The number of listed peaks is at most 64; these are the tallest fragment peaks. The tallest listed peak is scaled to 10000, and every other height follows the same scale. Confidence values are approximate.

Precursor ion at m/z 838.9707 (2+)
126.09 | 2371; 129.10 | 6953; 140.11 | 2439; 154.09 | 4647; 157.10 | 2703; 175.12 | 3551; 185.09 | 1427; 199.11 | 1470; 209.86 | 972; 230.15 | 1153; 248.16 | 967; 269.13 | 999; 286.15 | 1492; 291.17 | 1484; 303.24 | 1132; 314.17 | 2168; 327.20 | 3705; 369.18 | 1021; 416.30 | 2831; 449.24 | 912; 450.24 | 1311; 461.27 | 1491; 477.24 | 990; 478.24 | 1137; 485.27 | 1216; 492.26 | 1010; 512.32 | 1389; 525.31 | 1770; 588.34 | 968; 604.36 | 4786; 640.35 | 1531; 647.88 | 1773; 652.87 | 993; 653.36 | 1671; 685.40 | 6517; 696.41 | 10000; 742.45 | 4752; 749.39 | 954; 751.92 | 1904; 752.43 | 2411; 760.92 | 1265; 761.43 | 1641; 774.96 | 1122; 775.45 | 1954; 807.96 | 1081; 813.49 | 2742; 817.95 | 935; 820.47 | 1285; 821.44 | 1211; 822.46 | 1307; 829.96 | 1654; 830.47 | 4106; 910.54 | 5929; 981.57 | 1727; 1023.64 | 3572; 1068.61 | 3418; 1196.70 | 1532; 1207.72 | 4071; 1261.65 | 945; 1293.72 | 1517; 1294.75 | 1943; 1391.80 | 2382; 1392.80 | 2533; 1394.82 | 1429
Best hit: GVEPSPSPIKPGDIKR
Match probability: 99%
Formula: C74H125N21O23; Calculated mass: 1675.9257 Da; Precursor mass error: +0.7 ppm; Bond coverage: 10 of 15; Protein match: Ubiquitin recognition factor in ER-associated degradation protein 1 (UFD1, Q92890); Residues: 241-256; Order not shown by the fragments: G1-V2, P6-S7, P8-I9, G12-D13, I14-K15
Peak annotations:
129.10 → a2
157.10 → b2
175.12 → y1
185.09 → internal PS
286.15 → b3
369.18 → internal PSPS
416.30 → y3
512.32 → y9++
588.34 → y5
604.36 → y11++
647.88 → y12++
685.40 → y6
696.41 → y13++
751.92 → b15++
752.43 → y14-NH3++
760.92 → y14++
761.43 → y14++ isotope
813.49 → y7
829.96 → p-H2O++
830.47 → p-NH3++
1023.64 → y9
1207.72 → y11
1261.65 → b13
1294.75 → y12
1391.80 → y13
1392.80 → y13 isotope

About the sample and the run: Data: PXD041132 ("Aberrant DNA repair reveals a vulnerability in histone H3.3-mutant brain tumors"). Species of origin: Homo sapiens. The sample: strain: U2OS; material: cells (histone gel bands from total extract). Enzymatic digestion was performed using trypsin. The peptide ions were fragmented by HCD; the mass spectrometer was Q Exactive HF.